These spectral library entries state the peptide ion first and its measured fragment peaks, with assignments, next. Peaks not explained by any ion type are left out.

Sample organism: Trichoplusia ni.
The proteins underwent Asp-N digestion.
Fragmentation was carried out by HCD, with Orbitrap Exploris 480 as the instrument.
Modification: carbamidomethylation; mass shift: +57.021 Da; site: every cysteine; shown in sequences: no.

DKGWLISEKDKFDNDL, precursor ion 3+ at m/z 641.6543
120.081 / 16 [Imm-F]
132.102 / 41 [y1]
216.113 / 18 [internal-GW-CO]
226.119 / 69 [b2-H2O]
230.076 / 18 [internal-DN]
244.108 / 100 [internal-GW]
244.130 / 36 [b2]
247.129 / 31 [y2]
300.171 / 11 [internal-WL]
301.151 / 19 [b3]
357.192 / 66 [internal-GWL]
459.235 / 18 [a4]
487.230 / 28 [b4]
600.316 / 45 [b5]
685.406 / 12 [a6]
713.403 / 12 [b6]
838.917 / 17 [b14(2+)]
840.421 / 35 [y14(2+)]
866.389 / 14 [y7]
994.490 / 14 [y8]
1123.523 / 13 [y9]
1192.540 / 18 [y10-H2O]
1193.546 / 24 [y10-NH3]
1210.560 / 47 [y10]
1323.655 / 20 [y11]
ID confidence: 0.99

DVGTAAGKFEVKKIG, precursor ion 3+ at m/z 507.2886
120.081 / 12 [Imm-F]
131.082 / 3 [internal-GT-CO]
141.066 / 4 [internal-GT-H2O]
159.077 / 4 [internal-GT]
186.124 / 7 [internal-GK]
187.108 / 100 [a2]
189.123 / 4 [y2]
212.103 / 10 [internal-GTA-H2O]
215.103 / 16 [b2]
230.114 / 3 [internal-GTA]
257.198 / 4 [internal-KK]
301.152 / 3 [internal-GTAA]
317.219 / 7 [y3]
538.829 / 6 [y10(2+)]
539.331 / 6 [y10(2+)+i]
574.346 / 8 [y11(2+)]
615.862 / 13 [y12-H2O(2+)]
644.378 / 6 [y13-H2O(2+)]
653.381 / 21 [y13(2+)]
673.425 / 3 [y6]
820.496 / 5 [y7]
930.574 / 4 [y8-H2O]
ID confidence: 0.99